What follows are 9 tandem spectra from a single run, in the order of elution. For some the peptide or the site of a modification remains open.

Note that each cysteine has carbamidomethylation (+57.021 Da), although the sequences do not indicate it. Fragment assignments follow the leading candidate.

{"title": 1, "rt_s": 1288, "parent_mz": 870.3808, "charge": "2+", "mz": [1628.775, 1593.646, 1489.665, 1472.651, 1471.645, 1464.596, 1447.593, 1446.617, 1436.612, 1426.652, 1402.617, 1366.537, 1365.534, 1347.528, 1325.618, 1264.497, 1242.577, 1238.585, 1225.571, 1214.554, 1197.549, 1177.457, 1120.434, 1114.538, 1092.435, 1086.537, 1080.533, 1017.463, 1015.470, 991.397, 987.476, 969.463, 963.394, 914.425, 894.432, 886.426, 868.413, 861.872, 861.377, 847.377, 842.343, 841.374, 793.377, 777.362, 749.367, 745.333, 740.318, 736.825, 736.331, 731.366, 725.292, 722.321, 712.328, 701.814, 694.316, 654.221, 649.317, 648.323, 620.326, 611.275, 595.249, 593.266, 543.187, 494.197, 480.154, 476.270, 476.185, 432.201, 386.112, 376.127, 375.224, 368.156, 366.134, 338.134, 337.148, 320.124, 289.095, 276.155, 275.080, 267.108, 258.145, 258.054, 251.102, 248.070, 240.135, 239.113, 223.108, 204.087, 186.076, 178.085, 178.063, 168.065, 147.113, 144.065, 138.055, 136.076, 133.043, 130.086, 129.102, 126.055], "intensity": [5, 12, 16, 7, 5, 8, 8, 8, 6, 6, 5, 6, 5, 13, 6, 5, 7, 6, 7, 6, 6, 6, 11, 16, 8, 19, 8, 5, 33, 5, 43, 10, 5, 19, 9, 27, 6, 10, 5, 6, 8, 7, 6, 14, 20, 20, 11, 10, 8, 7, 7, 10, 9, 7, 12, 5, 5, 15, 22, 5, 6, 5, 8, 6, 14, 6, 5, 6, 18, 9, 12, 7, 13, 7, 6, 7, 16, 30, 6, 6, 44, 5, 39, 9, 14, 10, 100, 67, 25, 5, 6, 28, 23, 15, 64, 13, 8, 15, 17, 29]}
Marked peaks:
147.113 → y1
276.155 → y2
375.224 → y3
476.270 → y4
620.326 → y6
749.367 → y7
886.426 → y8
1015.470 → y9
1114.538 → y10
1402.617 → y12
701.814 → y12++
1489.665 → y13
745.333 → y13++
251.102 → b2
338.134 → b3
725.292 → b6
991.397 → b8
1120.434 → b9
1177.457 → b10
1264.497 → b11
1365.534 → b12
1464.596 → b13
1593.646 → b14
129.102 → y1-H2O
130.086 → y1-NH3
258.145 → y2-H2O
868.413 → y8-H2O
1225.571 → y11-NH3
1471.645 → y13-H2O
736.331 → y13-H2O++
736.825 → y13-NH3++
320.124 → b3-H2O
480.154 → b4-H2O
1347.528 → b12-H2O
223.108 → a2
963.394 → a8
1092.435 → a9
1436.612 → a13
861.377 → parent-H2O++
861.872 → parent-NH3++
239.113 → int T[+27.9949]H-CO
248.070 → int SC
267.108 → int T[+27.9949]H
289.095 → int CQ
376.127 → int SCQ
133.043 → imm(C(cam))
136.076 → imm(Y)
1366.537 → b12 isotope
1472.651 → y13-H2O isotope
Sequence: SYSCQVT[+27.9949]HEGSTVEK
Match probability: 70%
Alternative assignments: none

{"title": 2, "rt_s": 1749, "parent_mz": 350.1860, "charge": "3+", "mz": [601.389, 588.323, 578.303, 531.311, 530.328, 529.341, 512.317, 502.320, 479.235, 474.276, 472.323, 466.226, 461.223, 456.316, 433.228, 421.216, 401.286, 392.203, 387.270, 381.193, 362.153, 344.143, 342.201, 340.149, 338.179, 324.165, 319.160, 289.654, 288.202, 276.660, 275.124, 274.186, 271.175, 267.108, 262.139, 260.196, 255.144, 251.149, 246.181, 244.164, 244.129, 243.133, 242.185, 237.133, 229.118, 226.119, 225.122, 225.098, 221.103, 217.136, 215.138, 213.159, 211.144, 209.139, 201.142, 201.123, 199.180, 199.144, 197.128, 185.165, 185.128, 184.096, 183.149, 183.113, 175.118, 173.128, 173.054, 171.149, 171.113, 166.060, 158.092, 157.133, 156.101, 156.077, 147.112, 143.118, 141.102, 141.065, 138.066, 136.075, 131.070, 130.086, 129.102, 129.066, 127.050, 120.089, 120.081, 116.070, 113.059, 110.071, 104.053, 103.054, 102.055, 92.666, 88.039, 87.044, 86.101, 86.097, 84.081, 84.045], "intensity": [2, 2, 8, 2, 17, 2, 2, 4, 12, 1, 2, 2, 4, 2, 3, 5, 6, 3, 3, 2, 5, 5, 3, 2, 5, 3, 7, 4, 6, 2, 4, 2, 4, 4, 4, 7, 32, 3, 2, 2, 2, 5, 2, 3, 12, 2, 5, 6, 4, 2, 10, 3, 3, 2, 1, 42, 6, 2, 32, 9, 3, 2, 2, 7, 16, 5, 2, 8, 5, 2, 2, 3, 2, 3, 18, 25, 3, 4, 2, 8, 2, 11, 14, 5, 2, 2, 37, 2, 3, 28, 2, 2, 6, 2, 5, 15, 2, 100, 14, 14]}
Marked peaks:
255.144 → y2
392.203 → y3
479.235 → y4
578.303 → y5
289.654 → y5++
243.133 → b2
237.133 → y2-H2O
461.223 → y4-H2O
225.122 → b2-H2O
340.149 → b3-H2O
102.055 → a1
215.138 → a2
324.165 → int VSH
342.201 → int LDL
84.045 → imm(E-H2O)
86.097 → imm(L/I)
88.039 → imm(D)
110.071 → imm(H)
Sequence: ELDLVSHHV
Match probability: 80%
Alternative assignments: none

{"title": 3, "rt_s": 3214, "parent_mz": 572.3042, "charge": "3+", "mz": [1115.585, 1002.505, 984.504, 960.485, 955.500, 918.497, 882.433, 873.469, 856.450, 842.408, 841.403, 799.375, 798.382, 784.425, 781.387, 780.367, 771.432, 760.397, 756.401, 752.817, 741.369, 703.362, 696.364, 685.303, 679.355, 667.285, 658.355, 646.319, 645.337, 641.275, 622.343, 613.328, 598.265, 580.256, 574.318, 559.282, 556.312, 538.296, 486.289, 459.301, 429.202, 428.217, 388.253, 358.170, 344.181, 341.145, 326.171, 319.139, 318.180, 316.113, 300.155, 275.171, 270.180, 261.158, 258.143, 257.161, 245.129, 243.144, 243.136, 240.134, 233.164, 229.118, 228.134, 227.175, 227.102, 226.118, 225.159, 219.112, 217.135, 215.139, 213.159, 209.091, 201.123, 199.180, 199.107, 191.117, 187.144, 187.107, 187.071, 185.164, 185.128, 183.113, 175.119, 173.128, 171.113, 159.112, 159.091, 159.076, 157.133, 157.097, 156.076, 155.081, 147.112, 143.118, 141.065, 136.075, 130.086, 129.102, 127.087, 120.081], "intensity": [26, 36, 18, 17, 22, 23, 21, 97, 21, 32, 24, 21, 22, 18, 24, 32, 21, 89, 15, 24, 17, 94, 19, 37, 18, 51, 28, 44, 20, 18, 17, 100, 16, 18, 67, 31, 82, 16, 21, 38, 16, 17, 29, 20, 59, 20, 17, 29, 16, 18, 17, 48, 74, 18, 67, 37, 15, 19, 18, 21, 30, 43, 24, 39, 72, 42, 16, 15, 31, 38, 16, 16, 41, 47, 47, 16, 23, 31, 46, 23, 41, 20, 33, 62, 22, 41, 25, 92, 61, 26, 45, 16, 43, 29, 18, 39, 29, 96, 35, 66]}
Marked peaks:
147.112 → y1
275.171 → y2
388.253 → y3
574.318 → y5
703.362 → y6
873.469 → y8
1002.505 → y9
1115.585 → y10
622.343 → y11++
187.071 → b2
358.170 → b3
129.102 → y1-H2O
130.086 → y1-NH3
257.161 → y2-H2O
258.143 → y2-NH3
556.312 → y5-H2O
856.450 → y8-NH3
984.504 → y9-H2O
756.401 → y13-NH3++
341.145 → b3-NH3
696.364 → b6-NH3
882.433 → b8-NH3
159.076 → a2
300.155 → int LEG
316.113 → int EDA
Sequence: DAK[+43.0058]NKLEGLEDALQK
Match probability: 85%
Alternative assignments: none
Modifications: carbamylation on K3
Elemental formula: C72H123N21O27

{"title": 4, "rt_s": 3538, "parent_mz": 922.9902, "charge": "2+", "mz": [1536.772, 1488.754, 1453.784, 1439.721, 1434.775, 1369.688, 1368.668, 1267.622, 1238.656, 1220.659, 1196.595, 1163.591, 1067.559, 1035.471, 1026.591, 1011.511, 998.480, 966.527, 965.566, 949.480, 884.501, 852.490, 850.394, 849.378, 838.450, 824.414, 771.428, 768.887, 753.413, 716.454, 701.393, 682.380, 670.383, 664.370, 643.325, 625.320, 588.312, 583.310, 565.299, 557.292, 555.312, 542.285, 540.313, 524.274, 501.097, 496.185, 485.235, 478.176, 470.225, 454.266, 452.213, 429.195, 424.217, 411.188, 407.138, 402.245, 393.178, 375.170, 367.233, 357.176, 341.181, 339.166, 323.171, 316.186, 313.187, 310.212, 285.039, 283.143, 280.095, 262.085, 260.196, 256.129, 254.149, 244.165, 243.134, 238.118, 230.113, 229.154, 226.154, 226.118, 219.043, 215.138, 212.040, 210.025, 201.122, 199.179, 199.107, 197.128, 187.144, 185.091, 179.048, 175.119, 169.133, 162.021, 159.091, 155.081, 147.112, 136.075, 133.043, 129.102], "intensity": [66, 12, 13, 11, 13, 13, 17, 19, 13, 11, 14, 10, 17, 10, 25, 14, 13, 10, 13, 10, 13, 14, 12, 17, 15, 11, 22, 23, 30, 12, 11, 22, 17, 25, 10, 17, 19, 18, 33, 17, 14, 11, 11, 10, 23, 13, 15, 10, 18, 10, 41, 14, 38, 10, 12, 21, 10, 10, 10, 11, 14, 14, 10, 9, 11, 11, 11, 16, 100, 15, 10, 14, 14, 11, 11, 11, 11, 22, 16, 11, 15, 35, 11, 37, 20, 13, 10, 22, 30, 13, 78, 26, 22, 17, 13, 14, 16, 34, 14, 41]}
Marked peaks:
179.048 → y1
280.095 → y2
393.178 → y3
1163.591 → y10
470.225 → b5
583.310 → b6
682.380 → b7
454.266 → b9++
1238.656 → b12
262.085 → y2-H2O
375.170 → y3-H2O
452.213 → b5-H2O
565.299 → b6-H2O
664.370 → b7-H2O
1220.659 → b12-H2O
1434.775 → b14-H2O
555.312 → a6
254.149 → int GPV
310.212 → int PVL
316.186 → int TLT
341.181 → int SGPV
367.233 → int GPVL
429.195 → int PTET
542.285 → int PTETL
643.325 → int PTETLT
133.043 → imm(C(cam))
Sequence: ESGPVLVKPTETLTLTC
Match probability: 99%
Alternative assignments: none
Modifications: only the fixed ones
Elemental formula: C80H137N19O28S
Protein: Immunoglobulin heavy variable 2-26 (IGHV2-26, A0A0B4J1V2)
Location: 25-41
Taxon: Homo sapiens

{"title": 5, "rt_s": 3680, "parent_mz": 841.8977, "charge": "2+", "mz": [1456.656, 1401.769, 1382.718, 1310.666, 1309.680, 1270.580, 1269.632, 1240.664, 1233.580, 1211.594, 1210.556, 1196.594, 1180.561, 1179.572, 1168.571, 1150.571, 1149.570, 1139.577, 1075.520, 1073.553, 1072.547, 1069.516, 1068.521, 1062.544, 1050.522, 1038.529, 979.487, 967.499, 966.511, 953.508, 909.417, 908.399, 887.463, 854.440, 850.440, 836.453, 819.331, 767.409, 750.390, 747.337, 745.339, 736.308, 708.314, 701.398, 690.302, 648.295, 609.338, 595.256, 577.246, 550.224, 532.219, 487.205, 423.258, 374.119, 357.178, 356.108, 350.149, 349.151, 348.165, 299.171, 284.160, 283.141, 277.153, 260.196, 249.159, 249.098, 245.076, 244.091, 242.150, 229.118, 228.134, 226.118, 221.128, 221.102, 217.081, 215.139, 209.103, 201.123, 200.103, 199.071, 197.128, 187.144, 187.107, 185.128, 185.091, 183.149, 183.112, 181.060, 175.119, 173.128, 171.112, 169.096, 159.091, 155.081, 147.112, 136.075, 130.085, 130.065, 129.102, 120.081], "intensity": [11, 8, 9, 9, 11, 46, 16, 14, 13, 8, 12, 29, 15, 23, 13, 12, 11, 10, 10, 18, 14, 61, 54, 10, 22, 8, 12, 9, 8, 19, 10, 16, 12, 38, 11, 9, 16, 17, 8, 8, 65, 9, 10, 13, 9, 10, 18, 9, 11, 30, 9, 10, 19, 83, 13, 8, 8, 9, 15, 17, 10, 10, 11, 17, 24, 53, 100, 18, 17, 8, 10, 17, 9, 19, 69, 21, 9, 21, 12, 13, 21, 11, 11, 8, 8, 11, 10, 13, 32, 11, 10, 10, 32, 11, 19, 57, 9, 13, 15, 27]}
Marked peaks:
147.112 → y1
260.196 → y2
423.258 → y3
609.338 → y4
767.409 → y6
854.440 → y7
953.508 → y8
1196.594 → y10
1309.680 → y11
245.076 → b2
374.119 → b3
487.205 → b4
129.102 → y1-H2O
130.085 → y1-NH3
1050.522 → y9-H2O
1179.572 → y10-NH3
356.108 → b3-H2O
217.081 → a2
357.178 → int IQD
136.075 → imm(Y)
159.091 → imm(W)
Sequence: DEEIQDVSGTWYLK
Match probability: 99%
Alternative assignments: none
Modifications: none
Elemental formula: C75H111N17O27

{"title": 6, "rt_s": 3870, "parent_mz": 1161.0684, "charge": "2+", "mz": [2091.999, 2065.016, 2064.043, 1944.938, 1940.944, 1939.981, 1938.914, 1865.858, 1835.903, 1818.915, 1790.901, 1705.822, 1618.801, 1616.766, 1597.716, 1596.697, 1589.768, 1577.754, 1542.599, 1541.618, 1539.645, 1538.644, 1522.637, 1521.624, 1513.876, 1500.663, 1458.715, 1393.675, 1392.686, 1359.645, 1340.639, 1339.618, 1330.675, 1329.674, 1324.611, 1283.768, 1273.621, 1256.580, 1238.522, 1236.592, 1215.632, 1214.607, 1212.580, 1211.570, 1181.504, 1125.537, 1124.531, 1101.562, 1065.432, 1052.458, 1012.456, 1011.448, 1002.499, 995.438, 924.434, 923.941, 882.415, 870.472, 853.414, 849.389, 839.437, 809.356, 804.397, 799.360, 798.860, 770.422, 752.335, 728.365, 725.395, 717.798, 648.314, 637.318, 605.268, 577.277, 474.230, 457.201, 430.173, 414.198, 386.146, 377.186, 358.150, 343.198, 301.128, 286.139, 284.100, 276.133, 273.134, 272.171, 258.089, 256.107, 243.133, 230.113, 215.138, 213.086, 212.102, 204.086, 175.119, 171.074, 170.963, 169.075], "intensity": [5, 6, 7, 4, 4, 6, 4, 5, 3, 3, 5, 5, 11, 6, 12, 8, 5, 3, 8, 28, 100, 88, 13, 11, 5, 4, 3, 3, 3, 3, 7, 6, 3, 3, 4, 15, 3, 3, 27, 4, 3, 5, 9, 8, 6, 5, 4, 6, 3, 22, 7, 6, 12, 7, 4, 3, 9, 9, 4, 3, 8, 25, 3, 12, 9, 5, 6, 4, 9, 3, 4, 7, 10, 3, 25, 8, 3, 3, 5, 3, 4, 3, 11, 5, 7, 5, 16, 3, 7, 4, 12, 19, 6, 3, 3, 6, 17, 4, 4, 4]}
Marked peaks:
230.113 → y2
343.198 → y3
286.139 → b3
1236.592 → b12
1577.754 → b15
1705.822 → b16
853.414 → b16++
1818.915 → b17
2091.999 → b19
212.102 → y2-H2O
213.086 → y2-NH3
1790.901 → a17
Sequence: LDGFPPGRPSPDNLNQICLPN
Match probability: 75%
Alternative assignments: none

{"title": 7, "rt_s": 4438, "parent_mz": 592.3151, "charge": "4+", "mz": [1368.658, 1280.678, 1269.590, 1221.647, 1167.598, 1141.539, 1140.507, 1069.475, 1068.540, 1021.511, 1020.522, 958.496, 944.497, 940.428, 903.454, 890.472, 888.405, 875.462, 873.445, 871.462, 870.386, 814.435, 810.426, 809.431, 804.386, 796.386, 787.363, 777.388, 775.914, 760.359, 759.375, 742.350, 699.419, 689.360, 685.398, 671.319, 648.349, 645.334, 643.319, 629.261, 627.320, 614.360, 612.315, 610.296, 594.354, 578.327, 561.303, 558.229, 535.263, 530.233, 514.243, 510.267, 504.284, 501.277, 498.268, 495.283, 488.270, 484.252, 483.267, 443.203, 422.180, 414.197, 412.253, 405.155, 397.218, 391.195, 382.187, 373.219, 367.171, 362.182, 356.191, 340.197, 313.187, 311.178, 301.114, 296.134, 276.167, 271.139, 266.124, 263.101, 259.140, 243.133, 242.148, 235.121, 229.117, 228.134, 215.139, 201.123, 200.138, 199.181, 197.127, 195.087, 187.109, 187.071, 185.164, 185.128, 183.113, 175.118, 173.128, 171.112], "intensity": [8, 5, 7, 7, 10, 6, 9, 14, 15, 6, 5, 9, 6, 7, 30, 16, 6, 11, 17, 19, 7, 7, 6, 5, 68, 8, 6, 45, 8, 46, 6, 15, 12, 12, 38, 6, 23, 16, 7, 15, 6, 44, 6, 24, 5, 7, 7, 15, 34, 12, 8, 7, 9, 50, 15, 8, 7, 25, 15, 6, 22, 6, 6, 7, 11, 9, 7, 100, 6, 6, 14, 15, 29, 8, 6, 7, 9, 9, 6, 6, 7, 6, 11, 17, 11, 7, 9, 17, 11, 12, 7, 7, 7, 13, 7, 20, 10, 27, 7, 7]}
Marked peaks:
175.118 → y1
276.167 → y2
373.219 → y3
501.277 → y4
614.360 → y5
685.398 → y6
814.435 → y7
871.462 → y8
958.496 → y9
185.128 → b2
313.187 → b3
412.253 → b4
259.140 → y2-NH3
356.191 → y3-NH3
483.267 → y4-H2O
484.252 → y4-NH3
594.354 → b6-H2O
488.270 → b9-H2O++
382.187 → int PHF
610.296 → int PHFLD
Sequence: ALQVTVPHFLDWSGEALQPTR picked at isotope +1
Match probability: 99%
Alternative assignments: none
Modifications: none
Elemental formula: C108H165N29O31
Protein: BPI fold-containing family B member 2 (BPIFB2, Q8N4F0)
Location: 48-68
Taxon: Homo sapiens

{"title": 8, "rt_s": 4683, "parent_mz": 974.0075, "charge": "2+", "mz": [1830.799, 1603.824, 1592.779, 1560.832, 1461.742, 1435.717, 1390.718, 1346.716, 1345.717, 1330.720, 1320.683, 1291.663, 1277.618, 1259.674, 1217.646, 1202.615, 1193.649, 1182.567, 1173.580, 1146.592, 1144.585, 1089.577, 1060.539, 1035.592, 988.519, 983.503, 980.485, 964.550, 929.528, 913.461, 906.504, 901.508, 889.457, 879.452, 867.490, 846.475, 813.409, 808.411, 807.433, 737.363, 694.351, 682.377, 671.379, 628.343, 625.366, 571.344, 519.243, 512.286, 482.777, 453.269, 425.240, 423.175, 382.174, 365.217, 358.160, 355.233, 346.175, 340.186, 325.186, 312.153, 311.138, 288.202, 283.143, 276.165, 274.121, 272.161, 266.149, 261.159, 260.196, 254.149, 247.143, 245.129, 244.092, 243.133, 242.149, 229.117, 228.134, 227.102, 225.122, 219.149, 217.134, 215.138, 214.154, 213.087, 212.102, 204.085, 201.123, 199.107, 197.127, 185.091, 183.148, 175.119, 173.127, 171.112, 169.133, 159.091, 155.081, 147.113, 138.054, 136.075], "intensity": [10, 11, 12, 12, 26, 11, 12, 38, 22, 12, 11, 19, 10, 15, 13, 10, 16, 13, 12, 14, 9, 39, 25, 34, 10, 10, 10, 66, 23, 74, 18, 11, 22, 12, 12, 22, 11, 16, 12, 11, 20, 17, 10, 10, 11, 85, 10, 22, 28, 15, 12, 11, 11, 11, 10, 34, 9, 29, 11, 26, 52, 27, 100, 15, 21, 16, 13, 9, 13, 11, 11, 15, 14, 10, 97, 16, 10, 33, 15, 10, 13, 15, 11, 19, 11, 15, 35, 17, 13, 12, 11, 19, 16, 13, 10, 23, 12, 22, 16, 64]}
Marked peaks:
147.113 → y1
260.196 → y2
571.344 → y5
846.475 → y7
1089.577 → y9
1259.674 → y11
1346.716 → y12
1461.742 → y13
1592.779 → y14
242.149 → b2
355.233 → b3
682.377 → y6-NH3
225.122 → b2-NH3
214.154 → a2
228.134 → int GIG
312.153 → int PDV
425.240 → int PDVL
159.091 → imm(W)
Sequence: IQLMN[+0.9840]SGIGWFQPDVLK
Match probability: 99%
Alternative assignments: none
Modifications: deamidation on N5
Elemental formula: C90H139N21O25S
Protein: BPI fold-containing family B member 1 (BPIFB1, Q8TDL5)
Location: 407-423
Taxon: Homo sapiens

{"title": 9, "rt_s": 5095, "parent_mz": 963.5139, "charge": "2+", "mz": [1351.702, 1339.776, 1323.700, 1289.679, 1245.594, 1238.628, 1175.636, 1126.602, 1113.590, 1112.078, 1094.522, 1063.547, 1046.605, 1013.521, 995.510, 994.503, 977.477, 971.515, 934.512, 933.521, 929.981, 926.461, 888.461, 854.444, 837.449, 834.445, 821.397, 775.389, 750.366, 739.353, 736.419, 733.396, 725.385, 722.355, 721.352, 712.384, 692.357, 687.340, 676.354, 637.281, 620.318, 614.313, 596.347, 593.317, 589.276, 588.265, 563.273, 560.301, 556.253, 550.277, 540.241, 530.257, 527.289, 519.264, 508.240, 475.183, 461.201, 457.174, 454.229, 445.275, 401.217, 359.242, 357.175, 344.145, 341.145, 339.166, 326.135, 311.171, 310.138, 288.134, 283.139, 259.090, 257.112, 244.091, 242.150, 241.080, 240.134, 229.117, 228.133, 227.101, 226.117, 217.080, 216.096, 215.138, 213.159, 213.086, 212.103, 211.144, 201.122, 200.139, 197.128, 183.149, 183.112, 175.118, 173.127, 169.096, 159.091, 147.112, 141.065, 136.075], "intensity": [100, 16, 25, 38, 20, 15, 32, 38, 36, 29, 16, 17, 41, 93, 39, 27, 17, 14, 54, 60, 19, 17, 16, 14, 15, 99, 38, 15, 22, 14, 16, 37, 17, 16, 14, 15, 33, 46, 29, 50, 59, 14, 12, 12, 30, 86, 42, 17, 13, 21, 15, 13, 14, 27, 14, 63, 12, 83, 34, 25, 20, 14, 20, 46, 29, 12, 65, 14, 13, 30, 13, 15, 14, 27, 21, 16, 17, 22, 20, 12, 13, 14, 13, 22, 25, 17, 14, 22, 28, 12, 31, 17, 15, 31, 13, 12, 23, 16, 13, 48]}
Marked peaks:
147.112 → y1
445.275 → y4
560.301 → y5
1013.521 → y9
1126.602 → y10
257.112 → b2
344.145 → b3
475.183 → b4
588.265 → b5
687.340 → b6
995.510 → y9-H2O
326.135 → b3-H2O
457.174 → b4-H2O
229.117 → a2
339.166 → int NEI-H2O
341.145 → int PNE
357.175 → int NEI
454.229 → int LPNE
Sequence: [+27.9949]-DLSMIVLLPNEIDGLQK
Match probability: 80%
Alternative assignments: DLS[+27.9949]MIVLLPNEIDGLQK 5%
Positional isomers that this scan does not fully resolve.

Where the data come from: Sampled organism(s): Homo sapiens. Conditions of this sample: material: saliva. Proteolysis was carried out with trypsin. Mass spectrometer: Q Exactive. Fragmentation method: HCD.